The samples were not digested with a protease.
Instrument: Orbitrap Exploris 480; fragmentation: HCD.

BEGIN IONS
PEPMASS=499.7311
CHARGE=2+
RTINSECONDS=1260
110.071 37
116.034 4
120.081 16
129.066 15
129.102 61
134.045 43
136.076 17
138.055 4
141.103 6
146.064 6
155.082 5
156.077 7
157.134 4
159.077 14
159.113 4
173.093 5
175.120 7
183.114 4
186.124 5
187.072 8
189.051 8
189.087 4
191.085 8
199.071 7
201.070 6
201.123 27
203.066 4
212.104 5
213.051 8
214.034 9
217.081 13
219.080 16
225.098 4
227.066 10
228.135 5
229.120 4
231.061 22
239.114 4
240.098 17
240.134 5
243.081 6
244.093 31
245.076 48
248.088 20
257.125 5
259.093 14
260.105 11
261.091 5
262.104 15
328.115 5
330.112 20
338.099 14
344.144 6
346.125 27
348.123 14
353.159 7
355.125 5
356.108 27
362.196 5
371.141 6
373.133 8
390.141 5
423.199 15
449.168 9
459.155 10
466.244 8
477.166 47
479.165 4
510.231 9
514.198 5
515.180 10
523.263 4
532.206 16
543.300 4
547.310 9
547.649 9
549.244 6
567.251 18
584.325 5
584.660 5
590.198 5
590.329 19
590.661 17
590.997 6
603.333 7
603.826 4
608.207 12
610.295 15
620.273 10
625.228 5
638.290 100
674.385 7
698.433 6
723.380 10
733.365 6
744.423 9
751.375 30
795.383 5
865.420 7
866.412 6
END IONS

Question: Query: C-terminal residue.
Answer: Aspartate (D)

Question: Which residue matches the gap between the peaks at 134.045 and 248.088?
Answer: Observed difference: 114.043. Matching residue: asparagine (N). Residue mass: 114.043.

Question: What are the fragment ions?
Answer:
imm(H) 110.071
y(1)-H2O 116.034
y(1) 134.045
a(2) 159.077
b(2) 187.072
y(2)-NH3 231.061
y(2) 248.088
y(3)-NH3 344.144
int(HSGA) 353.159
b(4) 423.199
b(5) 510.231
b(6)-H2O 549.244
b(6) 567.251
a(7) 610.295
b(7)-H2O 620.273
b(7) 638.290
a(8) 723.380
b(8)-H2O 733.365
b(8) 751.375
b(9) 865.420

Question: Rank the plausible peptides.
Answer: {"DAVHSGALND": 0.99}

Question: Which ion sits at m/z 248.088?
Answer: The signal at m/z 248.088 is annotated y(2): the last 2 residues (ND), charge 1+.

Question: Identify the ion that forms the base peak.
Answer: m/z 638.290 is labelled b(7), which refers to the first 7 residues (DAVHSGA), charge 1+.

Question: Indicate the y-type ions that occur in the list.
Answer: y1 and y2.

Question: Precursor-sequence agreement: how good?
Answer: theoretical_mz=499.7305; error=+1.2 ppm.